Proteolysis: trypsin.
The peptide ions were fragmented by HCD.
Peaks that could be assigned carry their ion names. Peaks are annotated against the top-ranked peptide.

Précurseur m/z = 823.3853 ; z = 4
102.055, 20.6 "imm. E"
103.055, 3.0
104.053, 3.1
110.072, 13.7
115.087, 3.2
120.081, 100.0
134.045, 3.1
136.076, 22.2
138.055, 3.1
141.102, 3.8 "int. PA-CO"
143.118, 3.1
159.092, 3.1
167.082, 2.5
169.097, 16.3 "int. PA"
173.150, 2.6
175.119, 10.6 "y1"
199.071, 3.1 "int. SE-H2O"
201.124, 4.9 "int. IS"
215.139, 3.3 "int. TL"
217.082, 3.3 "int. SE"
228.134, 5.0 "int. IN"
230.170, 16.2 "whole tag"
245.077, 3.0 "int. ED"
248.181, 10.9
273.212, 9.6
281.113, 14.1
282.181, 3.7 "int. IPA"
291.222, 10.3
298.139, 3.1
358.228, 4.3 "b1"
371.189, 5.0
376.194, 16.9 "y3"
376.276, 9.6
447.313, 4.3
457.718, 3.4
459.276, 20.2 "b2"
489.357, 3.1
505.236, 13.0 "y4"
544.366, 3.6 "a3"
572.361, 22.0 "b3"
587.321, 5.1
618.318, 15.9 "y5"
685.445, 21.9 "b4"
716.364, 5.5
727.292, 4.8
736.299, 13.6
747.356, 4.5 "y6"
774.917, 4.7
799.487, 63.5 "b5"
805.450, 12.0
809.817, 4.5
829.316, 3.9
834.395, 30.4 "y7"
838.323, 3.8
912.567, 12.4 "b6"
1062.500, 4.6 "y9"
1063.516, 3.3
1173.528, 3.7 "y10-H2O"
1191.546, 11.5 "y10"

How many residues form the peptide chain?
It contains 26 residues.

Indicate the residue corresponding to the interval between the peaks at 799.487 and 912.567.
The step is 113.080; leucine or isoleucine (L/I) has residue mass 113.084 and matches it.

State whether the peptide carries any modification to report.
Yep: a TMT 6/10/11-plex tag on the N-terminus, phosphorylation on S12 and phosphorylation on S14.

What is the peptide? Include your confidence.
(+229.16)-QTLINIPALNDS(+79.97)DS(+79.97)EVEDISEIESNR
Conf.: 0.99
Could also be: none found

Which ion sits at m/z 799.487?
m/z 799.487: b5, the first 5 residues (QTLIN), charge 1+.

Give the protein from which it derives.
Tight junction protein 2 (Tjp2, Q9Z0U1), residues 367 to 392.

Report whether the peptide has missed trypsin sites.
The peptide contains none.

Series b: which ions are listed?
b1, b2, b3, b4, b5 and b6.